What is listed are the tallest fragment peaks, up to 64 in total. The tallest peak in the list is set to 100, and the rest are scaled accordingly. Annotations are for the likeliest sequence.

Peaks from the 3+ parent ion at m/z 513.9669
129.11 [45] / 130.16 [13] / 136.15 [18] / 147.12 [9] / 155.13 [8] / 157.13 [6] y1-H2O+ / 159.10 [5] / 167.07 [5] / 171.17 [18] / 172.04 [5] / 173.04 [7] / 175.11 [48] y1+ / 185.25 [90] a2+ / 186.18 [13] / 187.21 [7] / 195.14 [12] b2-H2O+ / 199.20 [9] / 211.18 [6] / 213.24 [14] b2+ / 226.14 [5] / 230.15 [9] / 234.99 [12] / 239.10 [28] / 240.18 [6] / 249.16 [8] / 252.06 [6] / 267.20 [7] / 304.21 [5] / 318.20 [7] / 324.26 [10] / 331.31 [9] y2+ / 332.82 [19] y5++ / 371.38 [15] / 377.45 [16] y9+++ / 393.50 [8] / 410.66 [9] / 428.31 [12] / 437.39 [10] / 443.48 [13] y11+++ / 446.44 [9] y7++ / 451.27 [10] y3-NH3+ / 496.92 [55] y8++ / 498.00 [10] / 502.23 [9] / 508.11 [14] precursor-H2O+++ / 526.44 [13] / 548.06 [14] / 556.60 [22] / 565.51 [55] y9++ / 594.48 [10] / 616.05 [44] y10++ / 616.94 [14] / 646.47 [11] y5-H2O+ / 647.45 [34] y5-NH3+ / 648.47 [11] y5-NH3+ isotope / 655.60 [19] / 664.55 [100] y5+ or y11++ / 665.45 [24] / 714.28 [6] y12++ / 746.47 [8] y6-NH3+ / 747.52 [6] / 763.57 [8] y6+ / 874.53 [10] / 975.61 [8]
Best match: LVPTHTQVPVHRR
Probability: 99%
Runners-up: -
Elemental formula: C68H114N24O17
Calculated monoisotopic mass: 1538.8794 Da
Mass error: -0.3 ppm
Share of listed intensity explained: 55%
Bond coverage: 10 of 12
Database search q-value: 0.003
Protein match: Sorting nexin-18 (SNX18, Q96RF0)
Residues: 300-312
Protein's organism: Homo sapiens
Precursor neutral mass: 1538.879 Da

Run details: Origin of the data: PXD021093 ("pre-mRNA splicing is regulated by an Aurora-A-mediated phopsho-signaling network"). Taxon: Homo sapiens. Sample details: strain: U2OS; material: whole cell extract; treatment: paclitaxel (mitotic arrest); dose: 1 µg/ml; time: 18 h; extract: anti-GFP affinity purification, on-bead digest. Protease used: trypsin. Tandem mass spectra were obtained on Orbitrap Fusion. Low-resolution MS/MS; allow 0.5 m/z on fragment masses.